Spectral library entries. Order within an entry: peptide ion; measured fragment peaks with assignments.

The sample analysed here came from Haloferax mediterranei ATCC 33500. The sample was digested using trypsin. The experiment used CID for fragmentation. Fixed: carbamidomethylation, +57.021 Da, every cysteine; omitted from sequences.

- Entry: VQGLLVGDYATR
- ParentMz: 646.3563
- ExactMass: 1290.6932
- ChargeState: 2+
(72.079 100) (imm V)
(86.096 56) (imm L/I)
(117.101 23)
(129.102 18)
(130.082 16)
(177.112 16)
(211.108 19) (b(2)-NH3+)
(228.133 77) (b(2)+)
(270.139 16)
(272.142 15)
(276.159 21)
(285.154 80) (b(3)+)
(370.242 25)
(371.250 29)
(436.215 15)
(440.278 16)
(471.231 18)
(483.321 17)
(510.261 34) (y(4)+)
(511.319 27) (b(5)+)
(545.541 17)
(553.294 21)
(582.807 16)
(592.228 20)
(598.801 19)
(600.747 16)
(610.395 16) (b(6)+)
(637.254 19)
(637.842 22) (precursor-NH3++)
(641.329 22)
(682.315 74) (y(6)+)
(685.348 17)
(721.389 22)
(743.349 17)
(862.390 17)
(894.464 61) (y(8)+)
(957.911 20)
(1013.345 16)
(1064.578 40) (y(10)+)
(1065.566 18)
Confidence: 99%

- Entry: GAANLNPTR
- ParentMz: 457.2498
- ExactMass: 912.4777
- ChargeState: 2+
(86.096 67) (imm L/I)
(87.098 19)
(101.069 24) (a(2)+)
(110.069 16)
(129.063 14)
(155.082 11)
(175.114 20)
(186.084 24)
(200.034 15)
(200.105 18) (b(3)+)
(219.078 24)
(223.131 23)
(269.122 45)
(325.148 12)
(351.165 19)
(355.172 11)
(357.692 32) (y(6)++)
(373.215 54) (y(3)+)
(378.957 12)
(381.396 35)
(387.601 14)
(393.215 32) (y(7)++)
(397.129 16)
(399.224 18)
(400.242 11)
(412.703 35)
(417.203 15)
(420.953 16)
(427.229 11) (b(5)+)
(435.718 33)
(437.498 17)
(438.720 19)
(439.309 15)
(448.741 34)
(487.261 100) (y(4)+)
(498.230 13)
(524.239 24) (b(6)-NH3+)
(553.751 25)
(714.386 38) (y(6)+)
(768.389 15) (y(7)-NH3+)
Confidence: 90%

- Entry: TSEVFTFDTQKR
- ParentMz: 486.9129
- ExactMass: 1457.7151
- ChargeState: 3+
(56.049 17)
(72.080 37) (imm V)
(74.059 100) (a(1)+)
(84.044 24) (imm E-H2O)
(86.096 12)
(91.053 11)
(101.070 17) (imm Q)
(102.054 15) (imm E)
(116.070 17)
(120.080 21) (imm F)
(143.080 13)
(145.059 15)
(161.091 70) (a(2)+)
(171.073 25) (b(2)-H2O+)
(183.111 16)
(189.085 68) (b(2)+)
(201.125 27)
(217.080 10) (int. SE)
(221.125 10)
(229.119 20) (int. EV)
(300.119 18) (b(3)-H2O+)
(318.125 15) (b(3)+)
(350.884 12)
(397.711 16) (y(6)++)
(401.301 11)
(439.226 10) (y(7)-H2O++)
(448.241 33) (y(7)++)
(460.225 10)
(466.236 28)
(480.914 23) (precursor-H2O+++)
(481.237 28) (precursor-NH3+++)
(521.766 26) (y(8)++)
(571.301 31) (y(9)++)
(572.320 14)
(626.812 10) (y(10)-H2O++)
(635.828 36) (y(10)++)
(636.322 45)
(647.344 13) (y(5)+)
(679.338 36) (y(11)++)
(895.461 22) (y(7)+)
Confidence: 99%

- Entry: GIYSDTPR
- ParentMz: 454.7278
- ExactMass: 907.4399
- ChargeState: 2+
(70.064 5) (imm P)
(75.055 9)
(86.095 19) (imm L/I)
(136.076 68) (imm Y)
(143.118 100) (a(2)+)
(157.106 4)
(171.113 21) (b(2)+)
(175.118 3) (y(1)+)
(185.127 7)
(187.142 11)
(215.141 9)
(223.105 6)
(233.089 4)
(251.099 14)
(255.141 6) (y(2)-NH3+)
(259.145 6)
(272.166 10)
(286.100 5)
(289.159 9)
(295.182 4)
(305.152 3)
(330.122 3)
(334.174 7) (b(3)+)
(346.325 5)
(358.176 4)
(360.667 5) (y(6)-H2O++)
(361.173 8)
(369.675 82) (y(6)++)
(373.223 18) (y(3)+)
(407.965 5)
(418.150 3)
(432.110 5)
(466.714 6)
(488.243 40) (y(4)+)
(557.265 5) (y(5)-H2O+)
(575.277 53) (y(5)+)
(577.305 4)
(694.334 11)
(720.140 5)
(738.341 72) (y(6)+)
Confidence: 99%